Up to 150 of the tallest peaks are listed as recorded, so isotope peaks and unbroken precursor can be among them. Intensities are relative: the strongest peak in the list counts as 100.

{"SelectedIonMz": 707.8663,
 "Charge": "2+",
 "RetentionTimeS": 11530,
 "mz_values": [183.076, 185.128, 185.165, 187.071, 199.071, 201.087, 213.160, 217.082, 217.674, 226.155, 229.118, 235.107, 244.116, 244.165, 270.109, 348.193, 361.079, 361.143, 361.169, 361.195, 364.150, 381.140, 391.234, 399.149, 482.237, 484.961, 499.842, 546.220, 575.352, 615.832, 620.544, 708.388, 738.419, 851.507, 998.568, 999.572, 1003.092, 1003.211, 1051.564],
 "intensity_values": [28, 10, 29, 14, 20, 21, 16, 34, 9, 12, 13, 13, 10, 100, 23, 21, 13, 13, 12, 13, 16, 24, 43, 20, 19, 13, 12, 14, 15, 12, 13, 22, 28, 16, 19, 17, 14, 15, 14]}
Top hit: EASEFLYALFPK, confident, 99%
Modifications: none | Formula: C69H99N13O19 | Theoretical neutral mass: 1413.7180 Da | Matched intensity: 63% | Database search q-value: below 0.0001 | Protein: Sulfite reductase, dissimilatory-type, gamma subunit (dsrC-1, Q8K5F4) | Residues: 81-92 | Measured neutral mass: 1413.718 Da | Residues the ladder does not order: E1-A2, S3-E4, A8-L9, P11-K12
Fragment annotation: 183.08 b2-H2O; 185.13 internal AL; 199.07 internal SE-H2O; 201.09 b2; 217.08 internal SE; 226.16 y2-H2O; 235.11 internal YA; 244.17 y2; 270.11 b3-H2O; 348.19 internal LYA; 361.20 y6-NH3 2+; 364.15 internal SEF; 391.23 y3; 399.15 b4-H2O; 546.22 b5-H2O; 575.35 y5; 738.42 y6; 851.51 y7; 998.57 y8; 999.57 y8 M+1

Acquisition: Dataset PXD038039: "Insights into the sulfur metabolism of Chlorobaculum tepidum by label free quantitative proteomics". Sampled organism(s): Chlorobaculum tepidum TLS. Sample conditions: material: whole cell lysate; time: 20 hours post incubation. Digestion of the proteins employed trypsin. Fragmentation method: HCD.